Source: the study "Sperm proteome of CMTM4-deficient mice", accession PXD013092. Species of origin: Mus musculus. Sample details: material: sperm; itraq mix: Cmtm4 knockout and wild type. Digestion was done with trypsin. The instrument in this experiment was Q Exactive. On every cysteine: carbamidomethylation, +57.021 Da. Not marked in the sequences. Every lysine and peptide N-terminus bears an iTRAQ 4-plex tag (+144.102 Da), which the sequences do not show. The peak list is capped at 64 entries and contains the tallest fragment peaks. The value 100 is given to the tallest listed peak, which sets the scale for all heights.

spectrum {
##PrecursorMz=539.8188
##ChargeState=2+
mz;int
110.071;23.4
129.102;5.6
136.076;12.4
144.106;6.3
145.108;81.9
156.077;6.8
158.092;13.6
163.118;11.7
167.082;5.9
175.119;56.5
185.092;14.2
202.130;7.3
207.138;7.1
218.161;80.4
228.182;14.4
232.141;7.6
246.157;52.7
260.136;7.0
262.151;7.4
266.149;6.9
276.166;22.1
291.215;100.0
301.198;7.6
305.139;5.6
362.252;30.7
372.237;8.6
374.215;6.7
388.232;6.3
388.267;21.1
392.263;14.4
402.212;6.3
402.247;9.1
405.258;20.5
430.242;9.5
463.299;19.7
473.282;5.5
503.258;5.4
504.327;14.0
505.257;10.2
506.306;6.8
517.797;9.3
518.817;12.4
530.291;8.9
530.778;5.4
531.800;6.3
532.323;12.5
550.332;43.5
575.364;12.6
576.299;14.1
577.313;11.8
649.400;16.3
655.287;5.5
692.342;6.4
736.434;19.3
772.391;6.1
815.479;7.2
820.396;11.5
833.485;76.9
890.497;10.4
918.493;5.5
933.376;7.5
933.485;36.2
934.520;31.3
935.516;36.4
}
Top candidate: TPSVSTAK - near certain, 99%
Mods: only the fixed ones
Formula: C41[13C]6H83N11[15N]2O15
Share of listed intensity explained: 49%
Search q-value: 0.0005
Measured neutral mass: 1077.623 Da
Peak assignments: 291.215 [y1] | 362.252 [y2] | 463.299 [y3] | 550.332 [y4] | 649.400 [y5] | 736.434 [y6] | 833.485 [y7] | 246.157 [b1] | 430.242 [b3] | 532.323 [y4-H2O] | 815.479 [y7-H2O] | 218.161 [a1] | 402.247 [a3] | 167.082 [int(PS-H2O)] | 185.092 [int(PS)] | 145.108 [whole tag]